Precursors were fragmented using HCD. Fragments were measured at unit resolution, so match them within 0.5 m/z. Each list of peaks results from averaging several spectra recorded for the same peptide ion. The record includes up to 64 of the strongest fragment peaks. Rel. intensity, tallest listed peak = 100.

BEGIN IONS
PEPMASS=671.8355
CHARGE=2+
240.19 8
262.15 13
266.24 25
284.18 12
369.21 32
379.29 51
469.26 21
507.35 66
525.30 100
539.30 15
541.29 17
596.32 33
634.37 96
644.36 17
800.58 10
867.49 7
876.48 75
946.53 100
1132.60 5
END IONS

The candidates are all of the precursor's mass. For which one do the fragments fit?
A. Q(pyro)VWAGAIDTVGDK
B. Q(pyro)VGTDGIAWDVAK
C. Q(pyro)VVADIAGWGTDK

(A)

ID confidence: secure, 99%
Ions assigned: 946.53: y10+, 525.30: b5+, 634.37: y6+, 507.35: b5-H2O+, 379.29: b3-H2O+, 596.32: b6+, 369.21: a3+, 262.15: y2+, 800.58: y8-H2O+, 1132.60: y11+